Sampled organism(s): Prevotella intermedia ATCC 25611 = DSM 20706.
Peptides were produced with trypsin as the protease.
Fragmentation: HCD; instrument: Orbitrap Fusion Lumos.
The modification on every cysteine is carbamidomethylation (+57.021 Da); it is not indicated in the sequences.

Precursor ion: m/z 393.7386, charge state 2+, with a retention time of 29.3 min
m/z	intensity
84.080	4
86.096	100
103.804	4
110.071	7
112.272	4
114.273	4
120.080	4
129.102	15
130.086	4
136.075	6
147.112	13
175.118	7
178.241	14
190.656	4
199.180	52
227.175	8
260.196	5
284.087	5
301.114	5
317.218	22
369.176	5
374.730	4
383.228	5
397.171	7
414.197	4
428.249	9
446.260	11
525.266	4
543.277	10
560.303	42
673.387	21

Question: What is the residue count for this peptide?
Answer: Residues: 7.

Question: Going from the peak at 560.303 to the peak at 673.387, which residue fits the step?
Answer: The match is leucine or isoleucine (L/I): gap 113.084, residue mass 113.084.

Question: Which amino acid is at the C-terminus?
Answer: Residue: lysine (K).

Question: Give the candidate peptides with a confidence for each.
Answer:
* LLNEGIK - 99%

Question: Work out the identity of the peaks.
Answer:
- imm K-NH3, 84.080
- imm L/I, 86.096
- y1-H2O, 129.102
- y1-NH3, 130.086
- y1, 147.112
- a2, 199.180
- b2, 227.175
- y2, 260.196
- int NEG, 301.114
- y3, 317.218
- int LNEG, 414.197
- y4-H2O, 428.249
- y4, 446.260
- y5-NH3, 543.277
- y5, 560.303
- y6, 673.387

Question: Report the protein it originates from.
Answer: Probable zinc protease pqqL (PI172_0425, A0AAD1BGP7), residues 848 to 854; it is shared, with other genes numbering 13.

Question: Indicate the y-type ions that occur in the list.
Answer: y1, y2, y3, y4, y5 and y6.

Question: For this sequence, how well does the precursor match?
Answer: From the calculated m/z, 393.7396, an error of -2.6 ppm follows.

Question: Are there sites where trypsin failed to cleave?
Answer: The peptide contains none.